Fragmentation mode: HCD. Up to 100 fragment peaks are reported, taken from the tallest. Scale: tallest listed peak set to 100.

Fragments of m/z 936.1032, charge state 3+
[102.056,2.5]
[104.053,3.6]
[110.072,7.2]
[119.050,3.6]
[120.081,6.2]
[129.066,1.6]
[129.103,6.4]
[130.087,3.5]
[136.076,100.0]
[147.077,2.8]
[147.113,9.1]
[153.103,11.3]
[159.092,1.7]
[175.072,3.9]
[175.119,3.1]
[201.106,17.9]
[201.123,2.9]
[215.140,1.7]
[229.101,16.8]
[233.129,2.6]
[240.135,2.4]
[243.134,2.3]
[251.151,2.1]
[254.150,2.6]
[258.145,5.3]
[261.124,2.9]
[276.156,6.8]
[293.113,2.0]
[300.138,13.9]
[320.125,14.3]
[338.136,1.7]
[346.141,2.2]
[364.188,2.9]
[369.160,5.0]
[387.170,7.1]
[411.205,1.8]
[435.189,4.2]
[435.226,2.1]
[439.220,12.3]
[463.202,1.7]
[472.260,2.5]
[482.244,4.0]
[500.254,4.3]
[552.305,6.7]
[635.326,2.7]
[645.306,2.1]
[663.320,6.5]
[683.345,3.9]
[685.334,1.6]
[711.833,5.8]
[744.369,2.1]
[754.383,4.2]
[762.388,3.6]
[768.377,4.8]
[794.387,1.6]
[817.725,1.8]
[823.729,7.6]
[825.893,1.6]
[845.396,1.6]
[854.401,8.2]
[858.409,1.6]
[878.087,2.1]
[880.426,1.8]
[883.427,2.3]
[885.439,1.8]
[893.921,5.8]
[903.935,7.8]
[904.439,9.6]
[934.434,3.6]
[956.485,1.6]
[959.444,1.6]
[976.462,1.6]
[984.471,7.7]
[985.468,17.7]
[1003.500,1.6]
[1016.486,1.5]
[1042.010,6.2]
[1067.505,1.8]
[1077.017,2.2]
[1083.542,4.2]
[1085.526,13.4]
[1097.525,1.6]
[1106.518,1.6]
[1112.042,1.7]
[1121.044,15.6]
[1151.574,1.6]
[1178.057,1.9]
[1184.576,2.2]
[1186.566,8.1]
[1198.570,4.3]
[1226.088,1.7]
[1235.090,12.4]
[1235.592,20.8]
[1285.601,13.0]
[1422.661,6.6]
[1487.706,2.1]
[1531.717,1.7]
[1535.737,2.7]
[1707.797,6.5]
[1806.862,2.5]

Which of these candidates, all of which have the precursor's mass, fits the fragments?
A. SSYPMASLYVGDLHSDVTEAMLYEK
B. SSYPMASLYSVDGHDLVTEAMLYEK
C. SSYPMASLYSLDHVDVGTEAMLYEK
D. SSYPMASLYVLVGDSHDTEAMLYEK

A - SSYPMASLYVGDLHSDVTEAMLYEK. The matched b and y ions number 29 for A, 20 for B, 19 for C and 21 for D.

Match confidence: 99%
Identified fragments: E immonium 102.056 | M immonium 104.053 | H immonium 110.072 | y1-H2O 129.103 | y1-NH3 130.087 | Y immonium 136.076 | a2 147.077 | y1 147.113 | b2 175.072 | int. PM-CO 201.106 | int. SL 201.123 | int. PM 229.101 | int. YP-CO 233.129 | int. LH 251.151 | y2-H2O 258.145 | int. YP 261.124 | y2 276.156 | int. YE 293.113 | int. PMA 300.138 | b3-H2O 320.125 | b3 338.136 | int. SLY 364.188 | int. PMAS 387.170 | b4 435.189 | int. ASLY 435.226 | y3 439.220 | int. YPMA 463.202 | int. PMASL 500.254 | y4 552.305 | int. PMASLY 663.320 | y5 683.345 | y12^2+ 711.833 | y6 754.383 | y13^2+ 768.377 | y22^3+ 823.729 | y14^2+ 825.893 | y15-H2O^2+ 845.396 | y15^2+ 854.401 | y23^3+ 878.087 | y7 883.427 | y16^2+ 903.935 | y16^2+ isotope 904.439 | y17-H2O^2+ 976.462 | y8 984.471 | y17^2+ 985.468 | y18^2+ 1042.010 | y19-NH3^2+ 1077.017 | y9 1083.542 | y19^2+ 1085.526 | y20-H2O^2+ 1112.042 | y20^2+ 1121.044 | y21-NH3^2+ 1178.057 | y21^2+ 1186.566 | y10 1198.570 | y22-H2O^2+ 1226.088 | y22^2+ 1235.090 | y22^2+ isotope 1235.592 | y11 1285.601 | y12 1422.661 | y13 1535.737 | y15 1707.797 | y16 1806.862